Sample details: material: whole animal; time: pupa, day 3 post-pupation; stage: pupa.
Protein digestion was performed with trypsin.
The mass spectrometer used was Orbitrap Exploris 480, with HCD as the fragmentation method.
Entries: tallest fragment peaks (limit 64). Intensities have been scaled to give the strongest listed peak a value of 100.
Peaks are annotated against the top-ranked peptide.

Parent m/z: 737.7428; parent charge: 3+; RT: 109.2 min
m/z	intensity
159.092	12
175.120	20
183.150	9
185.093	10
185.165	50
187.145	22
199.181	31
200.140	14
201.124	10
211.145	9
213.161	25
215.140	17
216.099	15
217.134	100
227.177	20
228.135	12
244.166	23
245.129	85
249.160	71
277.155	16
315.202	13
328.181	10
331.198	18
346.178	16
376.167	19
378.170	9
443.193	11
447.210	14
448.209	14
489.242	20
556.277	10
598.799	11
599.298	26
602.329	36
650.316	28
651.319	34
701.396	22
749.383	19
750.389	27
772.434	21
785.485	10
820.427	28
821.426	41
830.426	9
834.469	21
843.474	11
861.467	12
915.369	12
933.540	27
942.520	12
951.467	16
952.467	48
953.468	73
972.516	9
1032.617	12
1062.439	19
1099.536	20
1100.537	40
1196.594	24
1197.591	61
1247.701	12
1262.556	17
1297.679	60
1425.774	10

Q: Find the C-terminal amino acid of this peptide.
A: Arginine, symbol R.

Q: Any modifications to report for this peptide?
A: Nope.

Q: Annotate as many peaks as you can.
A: 245.129: y4(2+); 1297.679: y12; 185.165: a2; 602.329: y5; 213.161: b2; 701.396: y6; 772.434: y7; 489.242: y4; 175.120: y1; 346.178: int(PFT); 942.520: y17(2+); 843.474: y8; 1425.774: y13; 972.516: y9

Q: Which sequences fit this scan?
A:
  VLDPFTIKPLDEAAVLENAR (confidence 0.99)
Probably co-isolated: YLPFMAVGFDSPK/2 at m/z 736.37, with 244.166: y2; 277.155: b2; 331.198: y3; 650.316: y6; 749.383: y7; 820.427: y8; 951.467: y9